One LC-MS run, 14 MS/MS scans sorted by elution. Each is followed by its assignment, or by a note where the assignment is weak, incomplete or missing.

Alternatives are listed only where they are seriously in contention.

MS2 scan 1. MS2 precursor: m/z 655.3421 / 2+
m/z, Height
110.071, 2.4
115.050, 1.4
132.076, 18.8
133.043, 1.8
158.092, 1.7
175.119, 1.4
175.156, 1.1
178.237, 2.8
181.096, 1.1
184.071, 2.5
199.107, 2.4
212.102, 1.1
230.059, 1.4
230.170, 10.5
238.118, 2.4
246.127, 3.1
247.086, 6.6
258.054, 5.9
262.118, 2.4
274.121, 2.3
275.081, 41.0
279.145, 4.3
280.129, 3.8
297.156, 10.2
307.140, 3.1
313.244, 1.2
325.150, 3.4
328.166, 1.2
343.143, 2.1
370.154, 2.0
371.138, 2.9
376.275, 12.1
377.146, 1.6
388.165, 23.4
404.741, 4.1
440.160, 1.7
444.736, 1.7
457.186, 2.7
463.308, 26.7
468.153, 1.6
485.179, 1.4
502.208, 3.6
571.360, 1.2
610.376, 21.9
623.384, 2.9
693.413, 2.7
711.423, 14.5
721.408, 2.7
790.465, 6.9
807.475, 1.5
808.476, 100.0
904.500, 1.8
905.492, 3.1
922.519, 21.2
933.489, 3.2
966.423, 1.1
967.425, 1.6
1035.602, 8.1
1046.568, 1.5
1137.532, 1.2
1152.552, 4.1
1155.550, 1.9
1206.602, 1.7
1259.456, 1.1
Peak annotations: 376.275: y_1 | 463.308: y_2 | 610.376: y_3 | 711.423: y_4 | 808.476: y_5 | 404.741: y_5 2+ | 922.519: y_6 | 1035.602: y_7 | 275.081: b_2 | 388.165: b_3 | 502.208: b_4 | 693.413: y_4-H2O | 790.465: y_5-H2O | 904.500: y_6-H2O | 905.492: y_6-NH3 | 258.054: b_2-NH3 | 370.154: b_3-H2O | 371.138: b_3-NH3 | 485.179: b_4-NH3 | 247.086: a_2 | 181.096: int PT-H2O | 199.107: int PT | 212.102: int NP | 246.127: int C(cam)L-CO | 274.121: int C(cam)L | 133.043: immonium C(cam) | 230.170: whole tag
First choice: NC(cam)LNPTFSK(tmt), 0.99
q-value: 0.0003
Measured neutral mass: 1308.670 Da

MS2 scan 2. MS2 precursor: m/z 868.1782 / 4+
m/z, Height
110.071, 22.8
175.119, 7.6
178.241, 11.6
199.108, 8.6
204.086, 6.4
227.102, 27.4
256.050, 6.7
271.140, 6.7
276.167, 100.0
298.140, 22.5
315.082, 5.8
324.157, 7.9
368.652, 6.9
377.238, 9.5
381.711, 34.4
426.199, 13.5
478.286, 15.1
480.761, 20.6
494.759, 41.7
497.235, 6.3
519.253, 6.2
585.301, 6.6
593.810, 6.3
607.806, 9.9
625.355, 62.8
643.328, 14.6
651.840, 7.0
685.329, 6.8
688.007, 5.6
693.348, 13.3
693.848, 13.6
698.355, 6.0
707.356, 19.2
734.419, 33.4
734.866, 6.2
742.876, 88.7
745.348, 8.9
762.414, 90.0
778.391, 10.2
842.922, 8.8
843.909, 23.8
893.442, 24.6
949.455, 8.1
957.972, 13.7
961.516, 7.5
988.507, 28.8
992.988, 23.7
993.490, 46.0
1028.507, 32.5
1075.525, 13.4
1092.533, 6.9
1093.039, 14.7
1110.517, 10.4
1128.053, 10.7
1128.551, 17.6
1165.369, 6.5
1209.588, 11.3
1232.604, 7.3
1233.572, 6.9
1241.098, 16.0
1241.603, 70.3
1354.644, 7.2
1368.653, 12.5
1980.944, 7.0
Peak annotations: 175.119: y_1 | 276.167: y_2 | 519.253: y_4 | 745.348: y_6 | 693.348: y_12 2+ | 843.909: y_15 2+ | 893.442: y_16 2+ | 1028.507: y_19 2+ | 1092.533: y_20 2+ | 1128.053: y_21 2+ | 1241.098: y_23 2+ | 377.238: b_1 | 478.286: b_2 | 625.355: b_3 | 762.414: b_4 | 381.711: b_4 2+ | 988.507: b_6 | 494.759: b_6 2+ | 607.806: b_8 2+ | 643.328: b_9 2+ | 707.356: b_10 2+ | 742.876: b_11 2+ | 778.391: b_12 2+ | 992.988: b_16 2+ | 1368.653: y_12-NH3 | 698.355: b_10-H2O 2+ | 734.419: a_4 | 199.108: int PE-CO | 227.102: int PE | 271.140: int AQA | 298.140: int PEA | 324.157: int PEP | 426.199: int PEAQ | 497.235: int PEAQA | 110.071: immonium H | 693.848: y_12 2+ M+1 | 993.490: b_16 2+ M+1 | 1093.039: y_20 2+ M+1 | 1128.551: y_21 2+ M+1 | 1241.603: y_23 2+ M+1
First choice: (tmt)-FTFHPEPEAQAAQVSDVPATSQRPEQDTR isolated at M+1, 0.70 / (tmt)-FTFHPEPEAQAAQ(deam)VSDVPATSQRPEQDTR, 0.15
Measured neutral mass: 3468.684 Da (M+1 peak)

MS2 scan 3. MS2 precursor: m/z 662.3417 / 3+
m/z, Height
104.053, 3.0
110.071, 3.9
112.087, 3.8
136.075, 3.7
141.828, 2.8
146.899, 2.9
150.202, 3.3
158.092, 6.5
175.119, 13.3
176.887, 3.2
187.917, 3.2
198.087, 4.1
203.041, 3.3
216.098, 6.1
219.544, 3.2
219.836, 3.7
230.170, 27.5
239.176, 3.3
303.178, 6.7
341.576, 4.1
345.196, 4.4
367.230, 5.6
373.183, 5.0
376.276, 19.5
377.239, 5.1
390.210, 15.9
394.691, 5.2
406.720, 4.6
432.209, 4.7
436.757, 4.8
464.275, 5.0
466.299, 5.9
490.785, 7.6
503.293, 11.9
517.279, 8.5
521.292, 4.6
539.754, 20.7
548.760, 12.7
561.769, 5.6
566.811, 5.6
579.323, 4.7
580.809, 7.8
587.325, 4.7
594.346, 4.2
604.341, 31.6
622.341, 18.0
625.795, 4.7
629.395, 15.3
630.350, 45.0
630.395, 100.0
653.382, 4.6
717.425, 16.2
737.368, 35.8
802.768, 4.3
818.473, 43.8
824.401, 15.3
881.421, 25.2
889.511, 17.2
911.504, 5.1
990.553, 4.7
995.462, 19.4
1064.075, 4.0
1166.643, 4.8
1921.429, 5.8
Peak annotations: 175.119: y_1 | 303.178: y_3 | 390.210: y_4 | 503.293: y_5 | 604.341: y_6 | 717.425: y_7 | 818.473: y_8 | 889.511: y_9 | 990.553: y_10 | 377.239: b_1 | 464.275: b_2 | 521.292: b_3 | 622.341: b_4 | 737.368: b_5 | 824.401: b_6 | 881.421: b_7 | 995.462: b_8 | 158.092: y_1-NH3 | 373.183: y_4-NH3 | 594.346: a_4 | 198.087: int NT-H2O | 216.098: int NT | 112.087: immonium R-NH3 | 230.170: whole tag
First choice: (tmt)-FSGTN(deam)SGNTATLTISGAR, 0.99
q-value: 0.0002
Measured neutral mass: 1984.003 Da

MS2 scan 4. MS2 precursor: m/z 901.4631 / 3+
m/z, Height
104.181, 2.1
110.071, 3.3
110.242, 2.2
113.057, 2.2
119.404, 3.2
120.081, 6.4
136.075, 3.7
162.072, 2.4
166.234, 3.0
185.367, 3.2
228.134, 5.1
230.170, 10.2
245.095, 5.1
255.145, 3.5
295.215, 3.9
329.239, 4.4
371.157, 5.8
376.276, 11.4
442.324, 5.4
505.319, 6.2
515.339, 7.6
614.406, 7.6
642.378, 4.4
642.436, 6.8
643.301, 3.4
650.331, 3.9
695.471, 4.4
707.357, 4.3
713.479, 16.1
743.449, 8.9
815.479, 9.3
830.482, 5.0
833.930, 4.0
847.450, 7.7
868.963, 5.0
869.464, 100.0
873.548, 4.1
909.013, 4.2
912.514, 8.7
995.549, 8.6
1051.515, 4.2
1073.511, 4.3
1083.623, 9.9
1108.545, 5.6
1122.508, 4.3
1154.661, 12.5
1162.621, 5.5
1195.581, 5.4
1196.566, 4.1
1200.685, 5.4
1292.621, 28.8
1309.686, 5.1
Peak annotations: 650.331: y_6 | 1051.515: y_11 | 1108.545: y_12 | 1195.581: y_13 | 1292.621: y_14 | 515.339: b_3 | 614.406: b_4 | 743.449: b_5 | 830.482: b_6 | 1162.621: b_10 | 1309.686: b_11 | 120.081: immonium F | 230.170: whole tag
First choice: (tmt)-ATLVESSTSGFTPSGGGTSVSMVASR, 0.90
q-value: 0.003
Measured neutral mass: 2701.367 Da

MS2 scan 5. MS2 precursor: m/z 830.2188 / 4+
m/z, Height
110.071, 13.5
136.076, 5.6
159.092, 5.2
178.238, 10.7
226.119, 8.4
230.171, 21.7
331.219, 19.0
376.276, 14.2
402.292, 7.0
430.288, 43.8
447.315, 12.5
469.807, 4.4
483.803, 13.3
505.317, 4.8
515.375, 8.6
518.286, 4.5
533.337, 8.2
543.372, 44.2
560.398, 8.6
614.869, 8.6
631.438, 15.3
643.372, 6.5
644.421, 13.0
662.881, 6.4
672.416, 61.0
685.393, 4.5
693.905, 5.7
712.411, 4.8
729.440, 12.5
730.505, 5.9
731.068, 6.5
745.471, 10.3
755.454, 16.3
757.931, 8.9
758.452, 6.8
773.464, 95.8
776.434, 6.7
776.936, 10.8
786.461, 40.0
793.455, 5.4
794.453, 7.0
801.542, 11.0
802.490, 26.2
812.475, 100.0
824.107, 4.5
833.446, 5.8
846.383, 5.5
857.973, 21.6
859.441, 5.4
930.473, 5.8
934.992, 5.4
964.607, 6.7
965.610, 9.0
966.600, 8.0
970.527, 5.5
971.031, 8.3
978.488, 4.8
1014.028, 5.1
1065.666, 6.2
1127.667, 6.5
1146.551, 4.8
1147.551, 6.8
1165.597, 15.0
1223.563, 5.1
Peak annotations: 376.276: y_1 | 447.315: y_2 | 560.398: y_3 | 631.438: y_4 | 730.505: y_5 | 801.542: y_6 | 964.607: y_7 | 1127.667: y_8 | 966.600: b_7 | 483.803: b_7 2+ | 1065.666: b_8 | 533.337: b_8 2+ | 614.869: b_9 2+ | 693.905: b_11 2+ | 757.931: b_12 2+ | 793.455: b_13 2+ | 857.973: b_14 2+ | 970.527: b_16 2+ | 430.288: y_2-NH3 | 543.372: y_3-NH3 | 685.393: b_11-NH3 2+ | 110.071: immonium H | 136.076: immonium Y | 230.171: whole tag | 965.610: y_7 M+1 | 971.031: b_16 2+ M+1
First choice: (tmt)-LRPVAAEVYGTQAEPQIHYYAVAIAK(tmt) isolated at M+1, 0.99
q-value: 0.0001
Measured neutral mass: 3316.846 Da (M+1 peak)

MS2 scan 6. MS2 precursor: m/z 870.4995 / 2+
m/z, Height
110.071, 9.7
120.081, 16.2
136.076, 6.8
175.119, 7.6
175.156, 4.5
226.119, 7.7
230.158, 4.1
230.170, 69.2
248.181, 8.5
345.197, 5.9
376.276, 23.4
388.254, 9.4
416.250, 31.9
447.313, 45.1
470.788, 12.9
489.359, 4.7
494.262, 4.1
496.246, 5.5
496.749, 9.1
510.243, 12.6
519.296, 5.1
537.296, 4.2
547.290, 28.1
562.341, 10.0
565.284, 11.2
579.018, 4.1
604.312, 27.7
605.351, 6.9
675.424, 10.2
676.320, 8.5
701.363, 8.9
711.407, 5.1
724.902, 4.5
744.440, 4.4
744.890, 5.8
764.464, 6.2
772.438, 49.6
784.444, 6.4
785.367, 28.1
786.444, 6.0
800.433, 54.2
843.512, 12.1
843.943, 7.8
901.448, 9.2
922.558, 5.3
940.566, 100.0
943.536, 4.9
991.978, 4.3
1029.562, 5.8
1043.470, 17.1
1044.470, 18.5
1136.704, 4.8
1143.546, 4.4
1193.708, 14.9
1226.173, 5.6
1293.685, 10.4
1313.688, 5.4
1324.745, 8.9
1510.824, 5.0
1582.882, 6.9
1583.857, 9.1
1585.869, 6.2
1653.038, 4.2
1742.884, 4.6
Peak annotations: 376.276: y_1 | 447.313: y_2 | 562.341: y_3 | 675.424: y_4 | 843.512: y_6 | 940.566: y_7 | 470.788: y_7 2+ | 1193.708: y_10 | 1324.745: y_11 | 416.250: b_1 | 547.290: b_2 | 604.312: b_3 | 701.363: b_4 | 800.433: b_5 | 1293.685: b_10 | 388.254: a_1 | 519.296: a_2 | 772.438: a_5 | 494.262: int PPAIN(deam) | 230.170: whole tag
First choice: (tmt)-WMGPVPPAIN(deam)AK(tmt), 0.99
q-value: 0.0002
Measured neutral mass: 1738.984 Da

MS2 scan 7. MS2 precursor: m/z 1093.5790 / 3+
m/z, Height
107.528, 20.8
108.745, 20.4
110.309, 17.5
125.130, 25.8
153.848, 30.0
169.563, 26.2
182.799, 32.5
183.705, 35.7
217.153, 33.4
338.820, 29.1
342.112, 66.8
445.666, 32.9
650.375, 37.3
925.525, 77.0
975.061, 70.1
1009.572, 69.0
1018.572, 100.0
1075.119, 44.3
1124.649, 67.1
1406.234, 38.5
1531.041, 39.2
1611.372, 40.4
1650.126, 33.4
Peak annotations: 342.112: y_2 | 925.525: b_13 2+ | 975.061: b_14 2+ | 1018.572: b_15 2+ | 1075.119: b_16 2+ | 1124.649: b_17 2+ | 1009.572: b_15-H2O 2+
First choice: SVDK(tmt)STGK(tmt)PTLYNVSLVLSDTATTC(cam)Y, 0.60
Measured neutral mass: 3277.715 Da

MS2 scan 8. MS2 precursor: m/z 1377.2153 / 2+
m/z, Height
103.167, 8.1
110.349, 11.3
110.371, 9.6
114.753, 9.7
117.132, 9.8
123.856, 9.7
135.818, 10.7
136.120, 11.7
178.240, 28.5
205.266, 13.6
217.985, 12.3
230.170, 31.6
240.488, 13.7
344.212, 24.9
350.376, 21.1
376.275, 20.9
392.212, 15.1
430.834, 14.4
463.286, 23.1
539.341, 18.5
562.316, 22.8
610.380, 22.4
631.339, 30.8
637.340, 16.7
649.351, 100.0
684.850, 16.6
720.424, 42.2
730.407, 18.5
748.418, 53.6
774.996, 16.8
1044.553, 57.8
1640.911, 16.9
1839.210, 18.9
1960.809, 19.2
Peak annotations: 376.275: y_1 | 539.341: y_2 | 610.380: y_3 | 1044.553: y_7 | 344.212: b_1 | 562.316: b_3 | 649.351: b_4 | 748.418: b_5 | 631.339: b_4-H2O | 730.407: b_5-H2O | 463.286: a_2 | 720.424: a_5 | 230.170: whole tag
First choice: (tmt)-NFASVPGVSLESGSFPSYSAYK(tmt) isolated at M+1, 0.90
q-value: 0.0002
Measured neutral mass: 2752.416 Da (M+1 peak)

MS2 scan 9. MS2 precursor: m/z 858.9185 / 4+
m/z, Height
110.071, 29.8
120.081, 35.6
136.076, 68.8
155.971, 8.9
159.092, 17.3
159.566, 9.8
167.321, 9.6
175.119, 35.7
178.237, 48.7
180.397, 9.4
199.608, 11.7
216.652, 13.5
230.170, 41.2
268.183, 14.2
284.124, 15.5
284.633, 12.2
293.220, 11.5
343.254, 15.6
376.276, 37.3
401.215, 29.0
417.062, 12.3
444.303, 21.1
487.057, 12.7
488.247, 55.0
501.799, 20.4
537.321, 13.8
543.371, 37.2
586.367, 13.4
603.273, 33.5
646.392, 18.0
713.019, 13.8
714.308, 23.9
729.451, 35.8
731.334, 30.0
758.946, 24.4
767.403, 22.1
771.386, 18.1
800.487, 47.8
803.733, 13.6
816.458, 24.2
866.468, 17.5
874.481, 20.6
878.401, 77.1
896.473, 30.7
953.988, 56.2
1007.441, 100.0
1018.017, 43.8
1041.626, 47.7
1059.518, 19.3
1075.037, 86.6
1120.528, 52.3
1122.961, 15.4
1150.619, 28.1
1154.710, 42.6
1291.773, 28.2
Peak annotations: 175.119: y_1 | 401.215: y_3 | 488.247: y_4 | 603.273: y_5 | 731.334: y_6 | 878.401: y_7 | 1007.441: y_8 | 1120.528: y_9 | 343.254: b_1 | 444.303: b_2 | 543.371: b_3 | 729.451: b_4 | 800.487: b_5 | 1041.626: b_7 | 1154.710: b_8 | 1291.773: b_9 | 646.392: b_9 2+ | 758.946: b_11 2+ | 816.458: b_12 2+ | 896.473: b_13 2+ | 953.988: b_14 2+ | 1018.017: b_15 2+ | 1075.037: b_16 2+ | 714.308: y_6-NH3 | 110.071: immonium H | 120.081: immonium F | 136.076: immonium Y | 159.092: immonium W | 230.170: whole tag
First choice: (tmt)-ITVWALQLHPQDC(cam)DQNYLEFQDSPER isolated at M+1, 0.99
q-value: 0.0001
Measured neutral mass: 3431.645 Da (M+1 peak)

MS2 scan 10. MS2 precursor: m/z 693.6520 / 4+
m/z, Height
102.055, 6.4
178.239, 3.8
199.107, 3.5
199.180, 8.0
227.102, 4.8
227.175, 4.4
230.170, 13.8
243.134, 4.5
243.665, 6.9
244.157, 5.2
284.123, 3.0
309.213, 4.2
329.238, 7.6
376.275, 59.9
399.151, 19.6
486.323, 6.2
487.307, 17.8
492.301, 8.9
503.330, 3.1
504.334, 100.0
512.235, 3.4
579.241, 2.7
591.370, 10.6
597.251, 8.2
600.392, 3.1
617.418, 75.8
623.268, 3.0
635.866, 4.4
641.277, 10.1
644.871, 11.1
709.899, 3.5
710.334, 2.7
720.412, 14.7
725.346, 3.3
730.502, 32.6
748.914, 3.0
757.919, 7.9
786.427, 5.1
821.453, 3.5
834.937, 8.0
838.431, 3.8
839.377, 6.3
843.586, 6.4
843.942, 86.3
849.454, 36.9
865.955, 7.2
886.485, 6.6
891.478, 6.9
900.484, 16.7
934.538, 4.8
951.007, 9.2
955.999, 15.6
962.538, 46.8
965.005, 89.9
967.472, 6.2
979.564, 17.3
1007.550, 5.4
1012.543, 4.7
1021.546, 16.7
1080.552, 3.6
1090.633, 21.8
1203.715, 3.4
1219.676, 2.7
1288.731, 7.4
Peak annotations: 376.275: y_1 | 504.334: y_2 | 617.418: y_3 | 309.213: y_3 2+ | 730.502: y_4 | 843.586: y_5 | 1090.633: b_7 | 1288.731: b_9 | 644.871: b_9 2+ | 757.919: b_11 2+ | 786.427: b_12 2+ | 843.942: b_13 2+ | 900.484: b_14 2+ | 965.005: b_15 2+ | 1021.546: b_16 2+ | 486.323: y_2-H2O | 487.307: y_2-NH3 | 244.157: y_2-NH3 2+ | 600.392: y_3-NH3 | 635.866: b_9-H2O 2+ | 748.914: b_11-H2O 2+ | 834.937: b_13-H2O 2+ | 891.478: b_14-H2O 2+ | 955.999: b_15-H2O 2+ | 1012.543: b_16-H2O 2+ | 199.107: int PT | 199.180: int IL-CO | 227.102: int PE | 227.175: int IL | 243.134: int EL | 284.123: int PEG | 399.151: int PEGD | 512.235: int PEGDL | 597.251: int PTPEGD | 641.277: int PEGDLE | 102.055: immonium E | 230.170: whole tag
First choice: VYVEELK(tmt)PTPEGDLEILLQK(tmt), 0.99
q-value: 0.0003
Measured neutral mass: 2770.579 Da

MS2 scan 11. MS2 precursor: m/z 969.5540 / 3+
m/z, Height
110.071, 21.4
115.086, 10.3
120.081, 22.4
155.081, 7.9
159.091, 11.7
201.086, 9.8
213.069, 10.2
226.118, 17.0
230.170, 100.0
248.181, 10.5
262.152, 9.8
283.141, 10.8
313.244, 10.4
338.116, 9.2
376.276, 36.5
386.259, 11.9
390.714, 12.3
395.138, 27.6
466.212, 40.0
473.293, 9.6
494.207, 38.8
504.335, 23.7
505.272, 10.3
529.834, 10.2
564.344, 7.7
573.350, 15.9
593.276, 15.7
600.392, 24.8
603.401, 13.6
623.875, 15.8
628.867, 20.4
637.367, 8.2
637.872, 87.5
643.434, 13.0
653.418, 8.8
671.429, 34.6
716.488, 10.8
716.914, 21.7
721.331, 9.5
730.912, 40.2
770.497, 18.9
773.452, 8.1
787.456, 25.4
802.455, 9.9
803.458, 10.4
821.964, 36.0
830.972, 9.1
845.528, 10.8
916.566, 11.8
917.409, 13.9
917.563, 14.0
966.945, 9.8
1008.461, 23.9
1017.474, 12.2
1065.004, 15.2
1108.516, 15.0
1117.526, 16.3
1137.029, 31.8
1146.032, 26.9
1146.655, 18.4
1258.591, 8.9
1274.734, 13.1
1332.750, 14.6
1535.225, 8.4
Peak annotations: 376.276: y_1 | 504.335: y_2 | 603.401: y_3 | 716.488: y_4 | 845.528: y_5 | 916.566: y_6 | 1146.655: y_8 | 1332.750: y_10 | 473.293: b_5 2+ | 529.834: b_6 2+ | 573.350: b_7 2+ | 1274.734: b_8 | 637.872: b_8 2+ | 730.912: b_9 2+ | 787.456: b_10 2+ | 830.972: b_11 2+ | 564.344: b_7-H2O 2+ | 628.867: b_8-H2O 2+ | 821.964: b_11-H2O 2+ | 159.091: immonium W | 230.170: whole tag | 917.563: y_6 M+1
First choice: (tmt)-K(tmt)EAASLSEWLSVTEAELVQK(tmt) isolated at M+1, 0.99
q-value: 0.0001
Measured neutral mass: 2905.640 Da (M+1 peak)

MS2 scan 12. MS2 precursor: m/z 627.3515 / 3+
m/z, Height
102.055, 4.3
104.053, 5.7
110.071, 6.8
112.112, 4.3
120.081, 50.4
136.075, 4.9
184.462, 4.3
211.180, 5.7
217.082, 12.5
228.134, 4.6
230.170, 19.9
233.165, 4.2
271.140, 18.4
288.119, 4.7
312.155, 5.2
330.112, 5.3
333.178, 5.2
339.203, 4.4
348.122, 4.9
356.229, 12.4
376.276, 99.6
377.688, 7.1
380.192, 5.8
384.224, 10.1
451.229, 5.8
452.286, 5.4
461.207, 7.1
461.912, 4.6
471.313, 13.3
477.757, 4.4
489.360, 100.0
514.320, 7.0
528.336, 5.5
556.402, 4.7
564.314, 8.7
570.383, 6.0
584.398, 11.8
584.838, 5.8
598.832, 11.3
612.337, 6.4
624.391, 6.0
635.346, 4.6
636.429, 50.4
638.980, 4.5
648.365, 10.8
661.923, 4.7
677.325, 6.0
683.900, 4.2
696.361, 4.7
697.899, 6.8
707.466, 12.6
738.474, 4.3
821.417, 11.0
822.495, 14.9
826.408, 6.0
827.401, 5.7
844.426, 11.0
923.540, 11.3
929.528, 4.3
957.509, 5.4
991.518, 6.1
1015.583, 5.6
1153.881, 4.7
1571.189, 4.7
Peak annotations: 376.276: y_1 | 489.360: y_2 | 636.429: y_3 | 707.466: y_4 | 822.495: y_5 | 923.540: y_6 | 271.140: b_3 | 384.224: b_4 | 612.337: b_6 | 844.426: b_8 | 957.509: b_9 | 696.361: b_7-NH3 | 826.408: b_8-H2O | 827.401: b_8-NH3 | 356.229: a_4 | 217.082: int DT | 228.134: int NI | 288.119: int TDA | 330.112: int DTM-H2O | 348.122: int DTM | 461.207: int IDTM | 104.053: immonium M | 120.081: immonium F | 230.170: whole tag
First choice: VGNIIDTMITDAFLK(tmt), 0.99
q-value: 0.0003
Measured neutral mass: 1879.033 Da

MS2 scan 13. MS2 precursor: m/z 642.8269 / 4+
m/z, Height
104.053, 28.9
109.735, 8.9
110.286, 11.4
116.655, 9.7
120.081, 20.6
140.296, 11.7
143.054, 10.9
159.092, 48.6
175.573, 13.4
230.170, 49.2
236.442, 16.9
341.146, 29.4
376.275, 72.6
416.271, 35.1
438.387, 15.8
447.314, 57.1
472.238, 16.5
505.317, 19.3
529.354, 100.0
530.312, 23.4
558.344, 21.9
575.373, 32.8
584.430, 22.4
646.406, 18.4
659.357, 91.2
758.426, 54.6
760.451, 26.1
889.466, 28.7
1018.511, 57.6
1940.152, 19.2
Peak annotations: 376.275: y_1 | 447.314: y_2 | 575.373: y_3 | 646.406: y_4 | 760.451: y_5 | 416.271: b_2 | 530.312: b_3 | 659.357: b_4 | 758.426: b_5 | 889.466: b_6 | 1018.511: b_7 | 558.344: y_3-NH3 | 104.053: immonium M | 159.092: immonium W | 230.170: whole tag
First choice: (tmt)-SVNEVMEWMNNLMNAQAK(tmt) isolated at M+1, 0.99
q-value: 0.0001
Measured neutral mass: 2567.278 Da (M+1 peak)

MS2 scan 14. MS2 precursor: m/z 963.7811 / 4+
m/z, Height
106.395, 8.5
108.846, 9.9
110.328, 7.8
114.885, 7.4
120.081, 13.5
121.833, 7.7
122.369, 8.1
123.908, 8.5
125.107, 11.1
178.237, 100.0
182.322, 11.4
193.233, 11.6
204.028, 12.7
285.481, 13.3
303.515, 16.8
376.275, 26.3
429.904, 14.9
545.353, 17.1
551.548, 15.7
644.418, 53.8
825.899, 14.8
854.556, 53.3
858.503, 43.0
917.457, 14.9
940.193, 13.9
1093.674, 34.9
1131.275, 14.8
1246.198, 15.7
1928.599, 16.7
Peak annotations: 376.275: y_1 | 858.503: y_5 | 545.353: b_3 | 644.418: b_4 | 854.556: b_6 | 1093.674: b_9
First choice: (tmt)-ITTVPLPAAPNIPIIDYEVSISGEWSPWQAK(tmt) isolated at M+1, 0.60
Measured neutral mass: 3851.095 Da (M+1 peak)

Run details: Material from Felis catus was analysed. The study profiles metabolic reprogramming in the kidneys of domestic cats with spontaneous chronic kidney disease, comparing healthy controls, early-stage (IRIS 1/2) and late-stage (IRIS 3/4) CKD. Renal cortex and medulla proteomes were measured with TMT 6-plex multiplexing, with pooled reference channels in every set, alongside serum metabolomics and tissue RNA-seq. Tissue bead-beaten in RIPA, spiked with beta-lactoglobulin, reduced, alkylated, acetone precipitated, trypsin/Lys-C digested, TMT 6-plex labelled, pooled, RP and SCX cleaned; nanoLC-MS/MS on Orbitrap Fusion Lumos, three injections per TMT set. Experimental condition: material: kidney medulla. The digestion used trypsin. MS/MS acquired on Orbitrap Fusion Lumos.